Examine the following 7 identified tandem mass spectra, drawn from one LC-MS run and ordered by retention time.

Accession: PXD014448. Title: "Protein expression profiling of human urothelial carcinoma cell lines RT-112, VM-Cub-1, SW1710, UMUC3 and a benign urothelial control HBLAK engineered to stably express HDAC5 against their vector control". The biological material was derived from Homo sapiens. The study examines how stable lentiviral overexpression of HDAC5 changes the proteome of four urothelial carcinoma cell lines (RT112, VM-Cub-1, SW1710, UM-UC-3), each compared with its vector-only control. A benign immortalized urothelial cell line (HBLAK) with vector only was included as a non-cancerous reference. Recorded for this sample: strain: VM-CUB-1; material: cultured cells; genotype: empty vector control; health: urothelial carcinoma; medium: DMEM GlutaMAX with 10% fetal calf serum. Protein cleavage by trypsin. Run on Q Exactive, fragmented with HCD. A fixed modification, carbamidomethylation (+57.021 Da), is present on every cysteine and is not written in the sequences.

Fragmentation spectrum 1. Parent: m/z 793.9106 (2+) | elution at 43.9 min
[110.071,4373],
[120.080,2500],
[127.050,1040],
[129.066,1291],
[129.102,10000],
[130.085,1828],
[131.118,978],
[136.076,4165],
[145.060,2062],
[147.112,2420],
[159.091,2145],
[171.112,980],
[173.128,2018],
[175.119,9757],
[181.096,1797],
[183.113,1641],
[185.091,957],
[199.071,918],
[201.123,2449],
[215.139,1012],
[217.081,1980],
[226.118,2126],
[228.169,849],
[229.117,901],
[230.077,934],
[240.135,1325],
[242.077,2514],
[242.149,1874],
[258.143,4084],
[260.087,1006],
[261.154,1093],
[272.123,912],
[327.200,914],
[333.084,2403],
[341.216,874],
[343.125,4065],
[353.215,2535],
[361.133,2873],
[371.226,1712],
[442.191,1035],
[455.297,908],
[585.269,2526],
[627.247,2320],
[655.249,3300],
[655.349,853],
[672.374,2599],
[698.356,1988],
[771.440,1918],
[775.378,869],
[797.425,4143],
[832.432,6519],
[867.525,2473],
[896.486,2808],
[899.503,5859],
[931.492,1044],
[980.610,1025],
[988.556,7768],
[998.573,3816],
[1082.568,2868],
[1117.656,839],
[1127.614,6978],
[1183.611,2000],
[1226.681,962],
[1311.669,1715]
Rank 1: SGDTVEVQVNGNLVR (0.99)
Mods: none
Monoisotopic mass: 1585.8060 Da
Cleavages seen: 9 of 14
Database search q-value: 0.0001
Species: Homo sapiens
Precursor neutral mass: 1585.807 Da
Order not fixed by the main ion series: S1-G2, N10-V14
Marked peaks: 175.119 y1, 672.374 y6, 771.440 y7, 899.503 y8, 998.573 y9, 1127.614 y10, 1226.681 y11, 145.060 b2, 260.087 b3, 361.133 b4, 655.349 y6-NH3, 127.050 b2-H2O, 242.077 b3-H2O, 343.125 b4-H2O, 442.191 b5-H2O, 327.200 internal VQV
Likely co-fragmented peptide: DCGATWVVLGHSER (2+, m/z 793.87): 333.084 b3, 585.269 y5, 698.356 y6, 797.425 y7, 896.486 y8, 1082.568 y9, 1183.611 y10, 1311.669 y12

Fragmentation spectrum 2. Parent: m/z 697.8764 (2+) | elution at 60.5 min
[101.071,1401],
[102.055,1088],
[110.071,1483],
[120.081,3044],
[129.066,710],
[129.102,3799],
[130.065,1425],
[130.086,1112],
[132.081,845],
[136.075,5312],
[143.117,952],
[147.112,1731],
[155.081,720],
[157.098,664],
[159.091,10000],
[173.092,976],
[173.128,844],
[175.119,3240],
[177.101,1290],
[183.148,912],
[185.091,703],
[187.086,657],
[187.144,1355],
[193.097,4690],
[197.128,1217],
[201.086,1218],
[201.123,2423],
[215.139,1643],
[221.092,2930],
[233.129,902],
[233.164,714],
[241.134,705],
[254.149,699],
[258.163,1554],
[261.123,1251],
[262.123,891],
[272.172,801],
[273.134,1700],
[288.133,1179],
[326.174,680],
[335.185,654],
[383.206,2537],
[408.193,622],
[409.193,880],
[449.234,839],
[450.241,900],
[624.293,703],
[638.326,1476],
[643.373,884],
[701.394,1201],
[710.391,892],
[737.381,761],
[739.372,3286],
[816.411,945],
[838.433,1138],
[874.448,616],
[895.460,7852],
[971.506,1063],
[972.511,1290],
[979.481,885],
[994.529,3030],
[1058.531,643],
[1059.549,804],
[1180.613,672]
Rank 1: ITWVGVTGATAYR (0.99)
Mods: none
Monoisotopic mass: 1393.7354 Da
Cleavages seen: 7 of 12
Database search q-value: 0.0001
Species: Homo sapiens
Precursor neutral mass: 1393.738 Da
Order not fixed by the main ion series: I1-T2, G8-Y12
Marked peaks: 175.119 y1, 638.326 y6, 739.372 y7, 838.433 y8, 895.460 y9, 994.529 y10, 1180.613 y11, 215.139 b2, 197.128 b2-H2O, 383.206 b3-H2O, 187.144 a2, 101.071 internal GA-CO, 129.066 internal GA, 129.102 internal VG-CO, 155.081 internal AT-H2O, 157.098 internal VG, 173.092 internal AT, 173.128 internal VT-CO, 201.123 internal VT, 288.133 internal TW, 136.075 Imm-Y, 159.091 Imm-W

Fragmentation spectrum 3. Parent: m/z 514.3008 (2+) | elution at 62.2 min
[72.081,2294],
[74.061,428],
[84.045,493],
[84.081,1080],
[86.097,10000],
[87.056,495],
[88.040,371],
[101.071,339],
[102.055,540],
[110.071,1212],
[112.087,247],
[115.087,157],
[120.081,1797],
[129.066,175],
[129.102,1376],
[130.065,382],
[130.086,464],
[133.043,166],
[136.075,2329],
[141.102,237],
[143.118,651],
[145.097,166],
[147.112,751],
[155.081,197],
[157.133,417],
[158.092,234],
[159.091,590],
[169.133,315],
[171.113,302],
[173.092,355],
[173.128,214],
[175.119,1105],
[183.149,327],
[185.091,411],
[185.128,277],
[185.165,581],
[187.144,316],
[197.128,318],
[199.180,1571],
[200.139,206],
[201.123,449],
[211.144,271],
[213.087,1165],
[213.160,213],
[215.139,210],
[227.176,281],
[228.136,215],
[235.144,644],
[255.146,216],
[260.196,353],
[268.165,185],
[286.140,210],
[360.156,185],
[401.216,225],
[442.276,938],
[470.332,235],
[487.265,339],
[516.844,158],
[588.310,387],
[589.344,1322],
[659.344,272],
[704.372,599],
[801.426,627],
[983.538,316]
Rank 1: LIPDFPVAR (0.99)
Mods: none
Monoisotopic mass: 1026.5862 Da
Cleavages seen: 5 of 8
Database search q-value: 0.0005
Species: Homo sapiens
Precursor neutral mass: 1026.587 Da
Order not fixed by the main ion series: P6-A8
Marked peaks: 175.119 y1, 442.276 y4, 589.344 y5, 704.372 y6, 801.426 y7, 401.216 y7(2+), 227.176 b2, 158.092 y1-NH3, 199.180 a2, 143.118 internal VA-CO, 169.133 internal PV-CO, 171.113 internal VA, 183.149 internal IP-CO, 185.091 internal PD-CO, 197.128 internal PV, 211.144 internal IP, 213.087 internal PD, 268.165 internal PVA, 360.156 internal PDF, 72.081 Imm-V, 86.097 Imm-L/I, 88.040 Imm-D, 112.087 Imm-R-NH3, 120.081 Imm-F

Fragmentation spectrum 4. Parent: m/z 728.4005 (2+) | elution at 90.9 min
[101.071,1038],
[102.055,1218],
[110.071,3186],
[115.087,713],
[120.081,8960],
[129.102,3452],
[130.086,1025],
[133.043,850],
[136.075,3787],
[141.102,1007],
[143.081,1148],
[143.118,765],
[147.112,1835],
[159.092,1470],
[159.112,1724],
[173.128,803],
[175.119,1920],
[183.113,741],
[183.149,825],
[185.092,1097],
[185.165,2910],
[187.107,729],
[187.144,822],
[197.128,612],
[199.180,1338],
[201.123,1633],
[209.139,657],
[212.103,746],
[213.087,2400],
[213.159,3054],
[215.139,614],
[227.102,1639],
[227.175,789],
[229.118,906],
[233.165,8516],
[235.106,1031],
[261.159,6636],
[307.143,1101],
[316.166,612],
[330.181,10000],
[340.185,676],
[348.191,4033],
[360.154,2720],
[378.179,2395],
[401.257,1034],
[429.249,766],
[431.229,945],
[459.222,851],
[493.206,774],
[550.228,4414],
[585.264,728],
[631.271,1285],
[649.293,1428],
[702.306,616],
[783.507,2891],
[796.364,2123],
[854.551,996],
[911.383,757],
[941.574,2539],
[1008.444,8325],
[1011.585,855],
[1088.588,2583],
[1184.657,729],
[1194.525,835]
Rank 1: AAEGWSAPILTLAR (0.90)
Mods: none
Monoisotopic mass: 1454.7882 Da
Cleavages seen: 5 of 13
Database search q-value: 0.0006
Species: Homo sapiens
Precursor neutral mass: 1454.786 Da
Order not fixed by the main ion series: E3-W5, P8-A13
Marked peaks: 175.119 y1, 783.507 y7, 854.551 y8, 941.574 y9, 143.081 b2, 115.087 a2, 102.055 Imm-E, 159.092 Imm-W
Likely co-fragmented peptide: LFSVPDFVGDACK (2+, m/z 727.85): 147.112 y1, 261.159 b2, 307.143 y2, 348.191 b3, 378.179 y3, 493.206 y4, 550.228 y5, 649.293 y6, 796.364 y7, 1008.444 y9

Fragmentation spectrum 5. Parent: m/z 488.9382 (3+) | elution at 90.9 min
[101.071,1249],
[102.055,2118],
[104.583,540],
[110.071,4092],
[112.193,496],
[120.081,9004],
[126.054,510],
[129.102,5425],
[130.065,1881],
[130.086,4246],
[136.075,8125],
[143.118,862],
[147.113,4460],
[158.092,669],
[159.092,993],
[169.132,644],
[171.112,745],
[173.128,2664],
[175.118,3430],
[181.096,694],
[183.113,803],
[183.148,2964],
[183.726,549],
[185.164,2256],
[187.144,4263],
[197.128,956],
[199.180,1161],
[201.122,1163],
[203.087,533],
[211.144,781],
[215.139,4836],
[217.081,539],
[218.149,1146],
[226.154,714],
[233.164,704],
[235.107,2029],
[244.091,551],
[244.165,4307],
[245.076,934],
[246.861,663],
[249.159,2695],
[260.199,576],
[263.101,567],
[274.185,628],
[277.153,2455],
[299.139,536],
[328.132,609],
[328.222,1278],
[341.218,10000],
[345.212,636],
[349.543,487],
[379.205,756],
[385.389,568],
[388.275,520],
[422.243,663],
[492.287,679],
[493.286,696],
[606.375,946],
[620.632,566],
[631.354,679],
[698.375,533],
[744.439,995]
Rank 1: TLIYYLDEIPPK (0.99)
Mods: none
Monoisotopic mass: 1463.7912 Da
Cleavages seen: 6 of 11
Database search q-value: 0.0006
Species: Homo sapiens
Precursor neutral mass: 1463.793 Da
Order not fixed by the main ion series: T1-L2, Y4-L6, D7-I9
Marked peaks: 147.113 y1, 244.165 y2, 341.218 y3, 171.112 y3(2+), 698.375 y6, 215.139 b2, 328.222 b3, 129.102 y1-H2O, 130.086 y1-NH3, 226.154 y2-H2O, 197.128 b2-H2O, 187.144 a2, 102.055 Imm-E, 136.075 Imm-Y

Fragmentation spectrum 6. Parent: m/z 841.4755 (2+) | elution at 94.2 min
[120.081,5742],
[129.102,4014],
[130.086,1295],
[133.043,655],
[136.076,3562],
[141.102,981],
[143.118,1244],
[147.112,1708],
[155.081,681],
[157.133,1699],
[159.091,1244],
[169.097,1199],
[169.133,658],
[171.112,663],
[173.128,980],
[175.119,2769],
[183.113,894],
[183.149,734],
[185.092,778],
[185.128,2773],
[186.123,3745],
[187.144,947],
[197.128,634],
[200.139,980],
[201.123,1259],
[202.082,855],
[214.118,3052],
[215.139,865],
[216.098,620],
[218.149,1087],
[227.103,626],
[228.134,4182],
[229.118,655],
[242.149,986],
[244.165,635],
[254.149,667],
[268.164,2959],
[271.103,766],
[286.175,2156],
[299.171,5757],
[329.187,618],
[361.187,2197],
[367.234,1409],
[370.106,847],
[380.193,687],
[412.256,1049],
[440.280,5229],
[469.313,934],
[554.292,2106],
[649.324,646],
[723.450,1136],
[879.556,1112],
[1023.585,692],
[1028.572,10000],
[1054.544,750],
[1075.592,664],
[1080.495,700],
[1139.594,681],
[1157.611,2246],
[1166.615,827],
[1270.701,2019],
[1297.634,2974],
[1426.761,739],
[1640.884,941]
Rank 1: LNALLEPGGVLTISER (0.90)
Mods: none
Monoisotopic mass: 1680.9410 Da
Cleavages seen: 6 of 15
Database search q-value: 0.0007
Species: Homo sapiens
Precursor neutral mass: 1680.936 Da
Order not fixed by the main ion series: L1-N2, P7-E15
Marked peaks: 175.119 y1, 1028.572 y10, 1157.611 y11, 1270.701 y12, 228.134 b2, 299.171 b3, 412.256 b4, 1139.594 y11-H2O, 200.139 a2, 214.118 internal GGV

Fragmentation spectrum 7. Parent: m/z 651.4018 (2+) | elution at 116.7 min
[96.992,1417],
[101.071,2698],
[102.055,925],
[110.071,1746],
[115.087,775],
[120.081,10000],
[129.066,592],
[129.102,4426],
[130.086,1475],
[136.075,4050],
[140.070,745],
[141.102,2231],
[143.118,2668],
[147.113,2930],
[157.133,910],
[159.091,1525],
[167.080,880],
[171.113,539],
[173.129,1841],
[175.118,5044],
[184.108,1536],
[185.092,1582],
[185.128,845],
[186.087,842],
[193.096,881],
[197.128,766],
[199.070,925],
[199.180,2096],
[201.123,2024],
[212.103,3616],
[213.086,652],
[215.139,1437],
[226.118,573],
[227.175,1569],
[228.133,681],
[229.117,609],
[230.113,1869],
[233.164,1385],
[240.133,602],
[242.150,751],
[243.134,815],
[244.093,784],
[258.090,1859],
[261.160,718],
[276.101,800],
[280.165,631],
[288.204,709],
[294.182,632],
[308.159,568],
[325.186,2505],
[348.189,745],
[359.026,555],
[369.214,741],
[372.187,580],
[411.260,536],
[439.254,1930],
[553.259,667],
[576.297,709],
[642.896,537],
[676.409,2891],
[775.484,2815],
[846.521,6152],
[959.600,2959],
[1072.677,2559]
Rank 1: QTLLAVLQFLR (0.99)
Mods: none
Monoisotopic mass: 1300.7867 Da
Cleavages seen: 7 of 10
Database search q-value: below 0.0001
Species: Homo sapiens
Precursor neutral mass: 1300.789 Da
Order not fixed by the main ion series: Q1-T2, L7-F9
Marked peaks: 175.118 y1, 288.204 y2, 676.409 y5, 775.484 y6, 846.521 y7, 959.600 y8, 1072.677 y9, 230.113 b2, 212.103 b2-H2O, 213.086 b2-NH3, 325.186 b3-H2O, 439.254 b4-NH3, 101.071 a1, 642.896 precursor-NH3(2+), 143.118 internal AV-CO, 157.133 internal LA-CO, 171.113 internal AV, 185.128 internal LA, 197.128 internal TL-H2O, 199.180 internal LL-CO, 215.139 internal TL, 227.175 internal LL, 233.164 internal FL-CO, 242.150 internal LQ, 261.160 internal FL, 120.081 Imm-F